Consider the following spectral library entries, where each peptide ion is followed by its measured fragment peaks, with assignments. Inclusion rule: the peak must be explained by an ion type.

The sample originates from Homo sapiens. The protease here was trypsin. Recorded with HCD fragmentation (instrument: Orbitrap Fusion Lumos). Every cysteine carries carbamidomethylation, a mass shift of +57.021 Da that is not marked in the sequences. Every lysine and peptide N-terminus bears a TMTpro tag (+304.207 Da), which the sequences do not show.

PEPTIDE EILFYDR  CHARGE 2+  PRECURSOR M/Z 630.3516
m/z 112.09 I 4 immonium R-NH3
m/z 120.08 I 16 immonium F
m/z 136.08 I 21 immonium Y
m/z 158.09 I 8 y1-NH3
m/z 175.12 I 100 y1
m/z 273.12 I 13 y2-NH3
m/z 290.15 I 7 y2
m/z 305.21 I 8 whole tag
m/z 406.26 I 5 a1
m/z 434.26 I 26 b1
m/z 436.18 I 14 y3-NH3
m/z 453.21 I 6 y3
m/z 547.34 I 28 b2
m/z 583.25 I 8 y4-NH3
m/z 600.28 I 6 y4
m/z 621.35 I 6 precursor-H2O^2+
m/z 632.43 I 4 a3
m/z 660.43 I 41 b3
m/z 713.36 I 11 y5
m/z 779.50 I 6 a4
m/z 807.49 I 33 b4
m/z 826.44 I 27 y6
m/z 970.55 I 5 b5
m/z 1085.58 I 23 b6
Match confidence: 99%

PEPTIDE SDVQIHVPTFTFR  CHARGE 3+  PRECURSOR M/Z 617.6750
m/z 110.07 I 39 immonium H
m/z 120.08 I 2 immonium F
m/z 175.12 I 5 y1
m/z 209.14 I 7 internal HV-CO
m/z 223.16 I 2 internal IH-CO
m/z 237.13 I 5 internal HV
m/z 251.15 I 2 internal IH
m/z 305.16 I 2 y2-NH3
m/z 350.22 I 2 internal IHV
m/z 406.21 I 2 y3-NH3
m/z 447.22 I 2 internal PTFT
m/z 492.78 I 20 b6^2+
m/z 507.27 I 22 b2
m/z 542.31 I 4 b7^2+
m/z 570.30 I 2 y4
m/z 578.35 I 2 a3
m/z 606.34 I 19 b3
m/z 671.35 I 3 y5
m/z 706.41 I 3 a4
m/z 734.40 I 55 b4
m/z 750.39 I 4 y6-H2O
m/z 751.38 I 5 y6-NH3
m/z 768.40 I 100 y6
m/z 819.49 I 5 a5
m/z 847.48 I 51 b5
m/z 850.45 I 1 y7-NH3
m/z 867.47 I 25 y7
m/z 1004.53 I 20 y8
m/z 1117.61 I 6 y9
m/z 1245.67 I 2 y10
Match confidence: 99%

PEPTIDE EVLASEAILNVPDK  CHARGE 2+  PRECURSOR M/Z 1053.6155
m/z 305.21 I 21 whole tag
m/z 434.26 I 23 b1
m/z 451.32 I 48 y1
m/z 533.33 I 18 b2
m/z 646.41 I 23 b3
m/z 663.40 I 100 y3
m/z 717.45 I 22 b4
m/z 762.47 I 13 y4
m/z 876.51 I 12 y5
m/z 933.52 I 21 b6
m/z 989.60 I 17 y6
m/z 1004.56 I 41 b7
m/z 1044.61 I 10 precursor-H2O^2+
m/z 1117.64 I 39 b8
m/z 1230.73 I 18 b9
m/z 1316.78 I 10 a10
m/z 1344.77 I 23 b10
m/z 1443.84 I 19 b11
Match confidence: 99%

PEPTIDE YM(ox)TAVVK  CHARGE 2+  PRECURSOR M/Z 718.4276
m/z 136.08 I 2 immonium Y
m/z 305.21 I 6 whole tag
m/z 440.28 I 15 a1
m/z 451.32 I 19 y1
m/z 468.28 I 11 b1
m/z 550.39 I 12 y2
m/z 551.32 I 3 b2-CH4SO
m/z 615.31 I 2 b2
m/z 649.46 I 7 y3
m/z 652.36 I 2 b3-CH4SO
m/z 686.43 I 100 precursor-CH4SO^2+
m/z 716.36 I 2 b3
m/z 720.49 I 9 y4
m/z 723.40 I 6 b4-CH4SO
m/z 787.40 I 6 b4
m/z 804.51 I 1 y5-NH3
m/z 821.54 I 5 y5
m/z 822.47 I 10 b5-CH4SO
m/z 858.47 I 1 a5
m/z 886.47 I 7 b5
m/z 904.58 I 7 y6-CH4SO
m/z 921.54 I 9 b6-CH4SO
m/z 968.58 I 2 y6
m/z 985.53 I 6 b6
Match confidence: 99%

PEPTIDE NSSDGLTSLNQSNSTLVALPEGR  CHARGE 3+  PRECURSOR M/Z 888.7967
m/z 175.12 I 5 y1
m/z 227.10 I 3 internal PE
m/z 232.14 I 25 y2
m/z 243.11 I 8 internal NQ
m/z 419.26 I 6 b1
m/z 440.23 I 5 y4-H2O
m/z 441.21 I 10 y4-NH3
m/z 458.24 I 100 y4
m/z 506.29 I 5 b2
m/z 571.32 I 26 y5
m/z 593.32 I 6 b3
m/z 642.36 I 38 y6
m/z 708.35 I 18 b4
m/z 741.43 I 23 y7
m/z 765.37 I 31 b5
m/z 850.46 I 9 a6
m/z 854.51 I 14 y8
m/z 878.45 I 34 b6
m/z 955.56 I 12 y9
m/z 961.49 I 6 b7-H2O
m/z 979.50 I 26 b7
m/z 1042.59 I 13 y10
m/z 1048.52 I 18 b8-H2O
m/z 1066.53 I 19 b8
m/z 1156.63 I 14 y11
m/z 1161.61 I 12 b9-H2O
m/z 1179.62 I 18 b9
m/z 1243.66 I 22 y12
m/z 1293.66 I 15 b10
m/z 1354.70 I 4 y13-NH3
m/z 1371.72 I 6 y13
m/z 1372.72 I 8 y13 M+1
m/z 1421.72 I 7 b11
m/z 1468.74 I 5 y14-NH3
m/z 1485.76 I 11 y14
m/z 1486.77 I 12 y14 M+1
Match confidence: 99%